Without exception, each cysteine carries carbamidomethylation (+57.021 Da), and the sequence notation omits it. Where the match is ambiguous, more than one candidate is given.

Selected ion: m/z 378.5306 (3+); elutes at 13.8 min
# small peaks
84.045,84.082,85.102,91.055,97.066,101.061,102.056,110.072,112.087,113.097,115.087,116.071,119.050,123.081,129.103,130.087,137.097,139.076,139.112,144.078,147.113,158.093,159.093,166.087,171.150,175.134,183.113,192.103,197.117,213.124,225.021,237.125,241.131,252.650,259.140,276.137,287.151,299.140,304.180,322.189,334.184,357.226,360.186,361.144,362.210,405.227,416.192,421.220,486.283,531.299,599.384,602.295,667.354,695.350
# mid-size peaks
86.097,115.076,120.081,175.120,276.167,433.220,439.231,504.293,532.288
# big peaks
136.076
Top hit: FREVYYTR 0.99
Mods: none
Theoretical neutral mass: 1132.5665 Da
Precursor error: +3.0 ppm
Explained intensity: 64%
Bonds covered: 6 of 7
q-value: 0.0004
Protein: LPS-assembly protein LptD (NITMOv2_1443, A0A0K2GA99)
Observed mass: 1132.570 Da
Interpreted peaks:
| m/z | ion |
|---|---|
| 175.120 | y1 |
| 276.167 | y2 |
| 439.231 | y3 |
| 602.295 | y4 |
| 304.180 | b2 |
| 433.220 | b3 |
| 532.288 | b4 |
| 695.350 | b5 |
| 158.093 | y1-NH3 |
| 259.140 | y2-NH3 |
| 421.220 | y3-H2O |
| 287.151 | b2-NH3 |
| 144.078 | b2-NH3^2 |
| 416.192 | b3-NH3 |
| 405.227 | a3 |
| 504.293 | a4 |
| 667.354 | a5 |
| 84.045 | Imm-E-H2O |
| 102.056 | Imm-E |
| 112.087 | Imm-R-NH3 |
| 120.081 | Imm-F |
| 136.076 | Imm-Y |

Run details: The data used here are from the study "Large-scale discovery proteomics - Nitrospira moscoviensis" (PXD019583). Organism(s): Nitrospira moscoviensis. The peptides result from digestion with trypsin. Acquisition instrument: Q Exactive.